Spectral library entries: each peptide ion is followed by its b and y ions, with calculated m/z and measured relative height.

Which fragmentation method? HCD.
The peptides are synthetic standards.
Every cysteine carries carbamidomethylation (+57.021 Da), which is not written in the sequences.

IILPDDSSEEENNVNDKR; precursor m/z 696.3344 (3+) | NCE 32
175.1190 -> 0.09 y1
227.1754 -> 0.75 b2
303.2139 -> 0.30 y2
340.2595 -> 0.06 b3
418.2408 -> 0.03 y3
532.2838 -> 0.12 y4
631.3522 -> 0.05 y5
667.3026 -> 0.03 y11++
710.8186 -> 0.09 y12++
745.3951 -> 0.05 y6
768.3320 -> 0.13 y13++
825.8455 -> 0.15 y14++
859.4380 -> 0.09 y7
874.3719 -> 1.00 y15++
930.9139 -> 0.35 y16++
987.4560 -> 0.01 y17++
988.4807 -> 0.08 y8
1117.5232 -> 0.07 y9
1246.5658 -> 0.04 y10
1333.5979 -> 0.04 y11
1420.6299 -> 0.03 y12
1535.6569 -> 0.01 y13
1650.6837 -> 0.02 y14

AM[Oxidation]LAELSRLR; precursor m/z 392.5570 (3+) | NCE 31
175.1190 -> 0.07 y1
219.0798 -> 0.10 b2
288.2030 -> 0.02 y2
322.7137 -> 0.10 y5++
332.1638 -> 0.02 b3
387.2350 -> 0.08 y6++
422.7536 -> 0.43 y7++
479.2956 -> 1.00 y8++
531.3362 -> 0.01 y4
552.8134 -> 0.07 y9++
644.4202 -> 0.01 y5
773.4628 -> 0.01 y6
844.4999 -> 0.01 y7

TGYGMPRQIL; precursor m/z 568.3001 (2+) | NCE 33
132.1019 -> 0.05 y1
159.0764 -> 0.13 b2
245.1860 -> 0.02 y2
313.7029 -> 0.01 y5++
322.1397 -> 0.05 b3
379.1612 -> 0.09 b4
446.2107 -> 0.02 b8++
489.2655 -> 0.01 y8++
510.2017 -> 0.02 b5
529.3456 -> 0.03 y4
626.3984 -> 1.00 y5
757.4389 -> 0.14 y6
763.3556 -> 0.03 b7
814.4604 -> 0.80 y7
891.4141 -> 0.08 b8
977.5237 -> 0.19 y8
1004.4982 -> 0.02 b9
1034.5452 -> 0.11 y9

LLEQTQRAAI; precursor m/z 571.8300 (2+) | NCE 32
132.1019 -> 0.08 y1
203.1390 -> 0.05 y2
227.1754 -> 0.39 b2
274.1761 -> 0.01 y3
356.2180 -> 0.06 b3
394.2247 -> 0.02 y7++
430.2773 -> 0.10 y4
435.2456 -> 0.04 b7++
470.7642 -> 0.04 b8++
484.2766 -> 0.02 b4
506.2827 -> 0.02 b9++
515.2880 -> 0.01 y9++
558.3358 -> 0.16 y5
585.3243 -> 0.03 b5
659.3835 -> 0.40 y6
787.4421 -> 0.45 y7
869.4839 -> 0.04 b7
916.4847 -> 1.00 y8
940.5211 -> 0.04 b8
1011.5582 -> 0.08 b9
1029.5687 -> 0.17 y9

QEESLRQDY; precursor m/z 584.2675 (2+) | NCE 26
182.0812 -> 0.41 y1
258.1085 -> 0.28 b2
297.1081 -> 0.27 y2
387.1510 -> 0.08 b3
391.1956 -> 0.05 y6++
425.1667 -> 0.12 y3
436.2170 -> 0.05 b7++
455.7169 -> 0.08 y7++
474.1831 -> 0.03 b4
493.7305 -> 0.25 b8++
581.2678 -> 0.91 y4
694.3519 -> 0.38 y5
743.3682 -> 0.08 b6
781.3839 -> 0.87 y6
871.4268 -> 0.04 b7
910.4265 -> 1.00 y7
986.4537 -> 0.08 b8
1039.4691 -> 0.20 y8

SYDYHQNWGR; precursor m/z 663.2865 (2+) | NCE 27
175.1190 -> 0.07 y1
232.1404 -> 0.21 y2
251.1026 -> 0.21 b2
366.1296 -> 0.64 b3
399.1937 -> 0.50 y6++
418.2197 -> 0.14 y3
480.7254 -> 0.79 y7++
532.2626 -> 0.43 y4
538.2388 -> 0.71 y8++
619.7705 -> 0.21 y9++
660.3212 -> 1.00 y5
666.2518 -> 0.29 b5
794.3104 -> 0.14 b6
797.3801 -> 0.79 y6
908.3533 -> 0.07 b7
960.4435 -> 0.21 y7
1075.4705 -> 0.43 y8

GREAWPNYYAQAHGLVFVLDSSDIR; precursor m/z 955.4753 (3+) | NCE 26
175.1190 -> 0.11 y1
288.2030 -> 1.00 y2
577.2940 -> 0.39 y5
600.2889 -> 0.22 b5
604.7778 -> 0.11 b10++
668.8071 -> 0.06 b11++
692.3210 -> 0.17 y6
729.3910 -> 0.33 y13++
764.9095 -> 0.11 y14++
772.8551 -> 0.39 b13++
801.3658 -> 0.61 b14++
805.4050 -> 0.28 y7
811.3846 -> 0.06 b7
857.9079 -> 0.61 b15++
864.4574 -> 0.17 y16++
904.4734 -> 0.17 y8
907.4421 -> 0.56 b16++
980.9763 -> 0.17 b17++
1030.5105 -> 0.39 b18++
1051.5419 -> 0.61 y9
1087.0525 -> 0.11 b19++
1133.0686 -> 0.22 y20++
1137.5112 -> 0.11 b9
1144.5660 -> 0.28 b20++
1150.6102 -> 0.33 y10
1208.5483 -> 0.17 b10
1263.6943 -> 0.11 y11
1289.1115 -> 0.56 b23++
1320.7158 -> 0.61 y12
1336.6069 -> 0.17 b11
1407.6440 -> 0.39 b12
1457.7747 -> 0.11 y13
1544.7029 -> 0.11 b13

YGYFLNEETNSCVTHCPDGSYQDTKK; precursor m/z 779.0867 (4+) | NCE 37
147.1128 -> 0.33 y1
221.0921 -> 0.83 b2
275.2078 -> 0.38 y2
376.2554 -> 0.57 y3
384.1554 -> 0.96 b3
463.7325 -> 0.07 y8++
491.2824 -> 0.35 y4
521.2460 -> 0.05 y9++
531.2238 -> 0.17 b4
569.7724 -> 0.07 y10++
619.3409 -> 0.24 y5
644.3079 -> 0.09 b5
649.7877 -> 0.08 y11++
718.3171 -> 0.15 y12++
758.3508 -> 0.06 b6
768.8410 -> 0.26 y13++
782.4043 -> 0.28 y6
818.3752 -> 0.14 y14++
869.4363 -> 0.13 y7
887.3934 -> 0.06 b7
898.3906 -> 0.25 y15++
926.4578 -> 0.70 y8
941.9066 -> 0.25 y16++
998.9280 -> 0.17 y17++
1041.4847 -> 0.25 y9
1049.4519 -> 0.20 y18++
1113.9731 -> 0.14 y19++
1138.5375 -> 1.00 y10
1178.4945 -> 0.06 y20++
1235.5159 -> 0.06 y21++
1298.5681 -> 0.49 y11
1435.6271 -> 0.18 y12
1536.6747 -> 0.17 y13

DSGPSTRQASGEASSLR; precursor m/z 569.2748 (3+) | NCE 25
175.1190 -> 0.05 y1
203.0663 -> 0.28 b2
260.0877 -> 0.04 b3
267.1557 -> 0.02 y5++
288.2030 -> 0.04 y2
331.6770 -> 0.04 y6++
357.1405 -> 0.04 b4
360.1878 -> 0.06 y7++
375.2350 -> 0.11 y3
403.7038 -> 0.11 y8++
415.1936 -> 0.08 b8++
439.2223 -> 0.02 y9++
444.1725 -> 0.02 b5
450.7121 -> 0.20 b9++
462.2671 -> 0.40 y4
494.2281 -> 0.15 b10++
503.2516 -> 0.01 y10++
522.7389 -> 0.06 b11++
533.3042 -> 0.54 y5
581.3022 -> 0.18 y11++
587.2602 -> 0.15 b12++
622.7787 -> 0.07 b13++
631.8260 -> 0.21 y12++
662.3468 -> 0.13 y6
675.3420 -> 0.33 y13++
701.3213 -> 0.04 b7
719.3682 -> 0.34 y7
723.8684 -> 0.79 y14++
752.3792 -> 1.00 y15++
795.8951 -> 0.01 y16++
806.4003 -> 0.27 y8
829.3799 -> 0.02 b8
877.4374 -> 0.05 y9
900.4170 -> 0.07 b9
987.4490 -> 0.02 b10
1005.4960 -> 0.01 y10
1044.4705 -> 0.02 b11

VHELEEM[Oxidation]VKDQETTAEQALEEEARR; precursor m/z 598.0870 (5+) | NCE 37
175.1190 -> 0.44 y1
201.6322 -> 0.09 y3++
237.1346 -> 0.91 b2
240.1343 -> 0.02 b4++
266.1535 -> 0.08 y4++
330.6748 -> 0.16 y5++
331.2201 -> 0.02 y2
366.1772 -> 0.55 b3
369.1768 -> 0.03 b6++
395.1961 -> 0.21 y6++
402.2572 -> 0.09 y3
442.6945 -> 0.03 b7++
451.7382 -> 0.45 y7++
468.2356 -> 0.02 y12+++
479.2613 -> 0.18 b4
487.2567 -> 0.85 y8++
531.2997 -> 0.09 y4
551.2860 -> 0.84 y9++
556.2762 -> 0.06 b9++
586.2734 -> 0.02 b15+++
608.3038 -> 0.25 b5
613.7897 -> 0.09 b10++
615.8073 -> 0.88 y10++
651.3259 -> 1.00 y11++
660.3423 -> 0.11 y5
668.6591 -> 0.03 y17+++
677.8190 -> 0.09 b11++
701.8497 -> 0.74 y12++
733.3476 -> 0.03 b19+++
737.3464 -> 0.23 b6
742.3403 -> 0.08 b12++
752.3735 -> 0.20 y13++
789.3849 -> 0.10 y6
880.9241 -> 0.02 y15++
884.3818 -> 0.23 b7
902.4690 -> 0.06 y7
938.4376 -> 0.05 y16++
973.5061 -> 0.05 y8
983.4503 -> 0.16 b8
1111.5452 -> 0.02 b9
1228.5603 -> 0.03 b21++

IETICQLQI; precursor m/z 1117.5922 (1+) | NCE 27
243.1339 -> 0.18 b2
344.1816 -> 0.57 b3
373.2445 -> 0.19 y3
457.2657 -> 0.21 b4
501.3031 -> 0.25 y4
617.2963 -> 0.16 b5
661.3338 -> 0.48 y5
745.3549 -> 1.00 b6
858.4390 -> 0.89 b7
986.4976 -> 0.27 b8

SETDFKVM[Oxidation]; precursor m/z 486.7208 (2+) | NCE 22
166.0532 -> 0.05 y1
217.0819 -> 0.93 b2
265.1216 -> 0.05 y2
318.1296 -> 0.11 b3
378.6835 -> 0.23 y6++
393.2166 -> 0.07 y3
433.1565 -> 0.05 b4
443.2048 -> 0.02 y7++
540.2850 -> 0.20 y4
655.3120 -> 0.25 y5
756.3597 -> 1.00 y6

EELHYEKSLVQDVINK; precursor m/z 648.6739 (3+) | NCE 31
147.1128 -> 0.93 y1
259.0925 -> 0.42 b2
261.1557 -> 1.00 y2
374.2398 -> 0.24 y3
473.3082 -> 0.19 y4
508.7378 -> 0.16 b8++
509.2354 -> 0.27 b4
565.2798 -> 0.09 b9++
572.3402 -> 0.14 y10++
588.3351 -> 0.40 y5
614.8140 -> 0.09 b10++
672.2988 -> 0.20 b5
716.3937 -> 0.75 y6
718.3932 -> 0.34 y12++
736.3568 -> 0.52 b12++
785.8910 -> 0.20 b13++
786.9227 -> 0.42 y13++
801.3414 -> 0.32 b6
815.4622 -> 0.48 y7
842.4330 -> 0.08 b14++
928.5462 -> 0.12 y8
929.4363 -> 0.17 b7
1015.5782 -> 0.18 y9
1228.6208 -> 0.09 b10

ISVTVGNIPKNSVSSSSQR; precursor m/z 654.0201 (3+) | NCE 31
175.1190 -> 0.06 y1
201.1234 -> 0.47 b2
300.1918 -> 0.04 b3
303.1775 -> 0.01 y2
390.2096 -> 0.04 y3
401.2395 -> 0.10 b4
477.2416 -> 0.08 y4
500.3079 -> 0.02 b5
540.2756 -> 0.06 y10++
564.2736 -> 0.14 y5
588.8020 -> 0.72 y11++
645.3441 -> 0.13 y12++
651.3057 -> 0.60 y6
671.3723 -> 0.06 b7
702.3655 -> 0.09 y13++
730.8762 -> 0.73 y14++
750.3741 -> 0.11 y7
780.4105 -> 0.51 y15++
784.4564 -> 0.02 b8
830.9343 -> 0.88 y16++
837.4061 -> 0.16 y8
880.4685 -> 0.47 y17++
923.9845 -> 0.70 y18++
951.4490 -> 0.24 y9
1079.5439 -> 0.05 y10
1176.5967 -> 1.00 y11
1289.6808 -> 0.04 y12
1403.7238 -> 0.01 y13
1460.7452 -> 0.05 y14